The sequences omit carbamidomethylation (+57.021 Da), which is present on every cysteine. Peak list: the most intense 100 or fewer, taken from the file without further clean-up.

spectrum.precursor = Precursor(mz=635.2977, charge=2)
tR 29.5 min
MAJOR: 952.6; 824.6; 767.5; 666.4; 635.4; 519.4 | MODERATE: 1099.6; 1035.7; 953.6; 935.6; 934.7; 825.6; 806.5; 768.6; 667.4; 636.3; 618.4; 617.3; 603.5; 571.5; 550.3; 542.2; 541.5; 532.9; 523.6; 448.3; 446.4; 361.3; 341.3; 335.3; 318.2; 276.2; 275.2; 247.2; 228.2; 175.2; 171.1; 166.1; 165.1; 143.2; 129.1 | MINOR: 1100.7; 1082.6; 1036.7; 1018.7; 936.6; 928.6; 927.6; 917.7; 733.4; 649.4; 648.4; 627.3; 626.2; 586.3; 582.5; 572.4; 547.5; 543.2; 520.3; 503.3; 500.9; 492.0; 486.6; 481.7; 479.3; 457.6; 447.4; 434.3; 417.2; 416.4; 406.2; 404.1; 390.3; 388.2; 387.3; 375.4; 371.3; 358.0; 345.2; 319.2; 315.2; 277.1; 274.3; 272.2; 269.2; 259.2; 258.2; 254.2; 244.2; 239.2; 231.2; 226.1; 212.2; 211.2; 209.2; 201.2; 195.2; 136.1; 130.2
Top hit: AVM[Oxidation]QGTFASGER (prob. 99%)
Elemental formula: C52H84N16O19S; Monoisotopic mass: 1268.5819 Da; Matched intensity: 56%; Backbone bonds with an ion: 9 of 11; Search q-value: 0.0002; Taxon: Deinococcus radiodurans
Peak identities:
143.2: a2
171.1: b2
175.2: y1
318.2: b3
361.3: y3
446.4: b4
447.4: b4 iso1
448.3: y4
503.3: b5
519.4: y5
520.3: y5 iso1
541.5: y10-18^2
550.3: y10^2
586.3: b6-18
648.4: y6-18
666.4: y6
667.4: y6 iso1
733.4: b7-18
767.5: y7
768.6: y7 iso1
806.5: y8-18
824.6: y8
825.6: y8 iso1
934.7: y9-18
935.6: y9-17
936.6: y9-17 iso1
952.6: y9
953.6: y9 iso1
1082.6: y10-17
1099.6: y10
1100.7: y10 iso1

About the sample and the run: Cleaved with trypsin. Method used for fragmentation: HCD. Fragment tolerance: 0.5 m/z.